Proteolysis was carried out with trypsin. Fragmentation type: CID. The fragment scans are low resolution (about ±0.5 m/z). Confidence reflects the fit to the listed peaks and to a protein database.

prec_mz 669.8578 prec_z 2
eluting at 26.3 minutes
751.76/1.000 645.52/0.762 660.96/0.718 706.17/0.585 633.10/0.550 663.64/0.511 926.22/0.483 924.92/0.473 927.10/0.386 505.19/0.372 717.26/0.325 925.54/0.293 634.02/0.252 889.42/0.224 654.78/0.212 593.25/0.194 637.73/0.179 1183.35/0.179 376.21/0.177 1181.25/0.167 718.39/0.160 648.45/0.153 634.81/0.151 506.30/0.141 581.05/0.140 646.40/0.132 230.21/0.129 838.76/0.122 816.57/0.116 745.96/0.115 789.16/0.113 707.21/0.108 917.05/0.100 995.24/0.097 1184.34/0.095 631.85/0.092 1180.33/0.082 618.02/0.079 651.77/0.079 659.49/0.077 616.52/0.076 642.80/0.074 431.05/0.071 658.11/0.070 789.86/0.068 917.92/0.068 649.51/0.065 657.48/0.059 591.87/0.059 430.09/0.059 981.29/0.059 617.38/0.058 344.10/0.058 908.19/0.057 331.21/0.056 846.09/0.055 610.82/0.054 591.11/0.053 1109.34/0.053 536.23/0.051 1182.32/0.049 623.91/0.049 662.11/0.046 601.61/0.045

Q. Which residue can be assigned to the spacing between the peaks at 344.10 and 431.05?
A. Taking the difference yields 86.95, in agreement with serine (S), residue mass 87.03.

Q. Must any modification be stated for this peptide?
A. Reportable modification: yes; a TMT 6/10/11-plex tag on the N-terminus, carbamidomethylation on C7 and a TMT 6/10/11-plex tag on K8.

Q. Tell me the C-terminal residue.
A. Lysine (K).

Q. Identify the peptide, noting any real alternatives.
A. [TMT6plex]-NSSDLGC[Carbamidomethyl]K[TMT6plex]
Match probability: 99%
Other candidates: none close

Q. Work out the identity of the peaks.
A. 660.96 [p-H2O^2]; 706.17 [y4]; 633.10 [b4]; 634.02 [b4 M+1]; 593.25 [y3]; 376.21 [y1]; 707.21 [y4 M+1]; 995.24 [y7]; 431.05 [b2]; 344.10 [b1]; 908.19 [y6]; 536.23 [y2]

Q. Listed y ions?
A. y1, y2, y3, y4, y6 and y7.

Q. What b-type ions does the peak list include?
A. b1, b2 and b4.

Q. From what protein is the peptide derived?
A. MRG/MORF4L-binding protein (Mrgbp, Q9DAT2), residues 164 to 171.

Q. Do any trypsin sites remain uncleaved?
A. The peptide contains none.